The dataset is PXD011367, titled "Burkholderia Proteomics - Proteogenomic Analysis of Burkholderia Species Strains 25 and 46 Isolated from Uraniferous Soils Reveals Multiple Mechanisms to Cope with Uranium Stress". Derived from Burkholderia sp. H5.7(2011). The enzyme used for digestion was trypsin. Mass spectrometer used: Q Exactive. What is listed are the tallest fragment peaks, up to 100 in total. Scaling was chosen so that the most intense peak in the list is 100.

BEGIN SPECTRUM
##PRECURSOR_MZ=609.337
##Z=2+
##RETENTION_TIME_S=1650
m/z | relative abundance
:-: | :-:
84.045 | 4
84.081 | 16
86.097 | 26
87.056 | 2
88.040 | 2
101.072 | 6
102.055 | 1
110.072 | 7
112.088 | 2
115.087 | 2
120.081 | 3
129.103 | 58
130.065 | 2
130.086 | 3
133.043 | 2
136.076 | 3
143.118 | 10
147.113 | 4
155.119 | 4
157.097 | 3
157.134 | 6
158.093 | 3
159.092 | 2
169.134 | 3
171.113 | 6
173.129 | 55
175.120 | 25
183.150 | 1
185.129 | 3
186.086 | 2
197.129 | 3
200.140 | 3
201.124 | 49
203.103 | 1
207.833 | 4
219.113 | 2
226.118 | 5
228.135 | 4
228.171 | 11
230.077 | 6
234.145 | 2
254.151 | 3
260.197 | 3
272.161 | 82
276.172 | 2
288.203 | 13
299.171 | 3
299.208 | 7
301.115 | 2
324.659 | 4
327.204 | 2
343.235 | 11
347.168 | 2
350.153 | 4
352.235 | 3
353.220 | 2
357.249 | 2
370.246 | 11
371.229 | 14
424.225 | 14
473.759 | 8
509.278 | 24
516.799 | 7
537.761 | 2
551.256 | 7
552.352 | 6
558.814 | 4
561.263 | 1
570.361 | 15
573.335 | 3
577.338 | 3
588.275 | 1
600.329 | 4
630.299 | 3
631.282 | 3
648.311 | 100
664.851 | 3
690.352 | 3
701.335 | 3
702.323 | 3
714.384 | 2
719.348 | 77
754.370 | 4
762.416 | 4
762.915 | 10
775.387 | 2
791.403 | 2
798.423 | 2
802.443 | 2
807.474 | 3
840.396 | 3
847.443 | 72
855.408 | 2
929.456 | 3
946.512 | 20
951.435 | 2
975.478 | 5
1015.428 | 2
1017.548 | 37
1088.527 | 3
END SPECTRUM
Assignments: y1 +R at 175.120, y3 +GD at 347.168, y5 +GF at 551.256, y6 +P at 648.311, y6(2+) at 324.659, y7 +A at 719.348, y8 +K at 847.443, y8(2+) at 424.225, y9 +V at 946.512, y9(2+) at 473.759, y10 +A at 1017.548, y10(2+) at 509.278, y11(2+) +V at 558.814, b2 +TV at 201.124, b3 +A at 272.161, b4 +V at 371.229, b6 +KA at 570.361, y1-NH3 at 158.093, y6-H2O at 630.299, y6-NH3 at 631.282, y7-H2O at 701.335, y7-NH3 at 702.323, b3-H2O at 254.151, b4-H2O at 353.220, b6-H2O at 552.352, a2 at 173.129, a4 at 343.235, parent-H2O(2+) at 600.329, int VA-CO at 143.118, int VA at 171.113, int KA at 200.140, int APG at 226.118, int VK at 228.171, int AVK at 299.208, int AVKA at 370.246, imm. K-NH3 at 84.081, imm. D at 88.040, imm. R-NH3 at 112.088, imm. F at 120.081
Potential peptides: {"TVAVKAPGFGDR": "99%"}
Mods: none
Elemental formula: C54H88N16O16
Calculated mass: 1216.6564 Da
Intensity explained: 72%
Residues the ladder does not order: G8-F9, G10-D11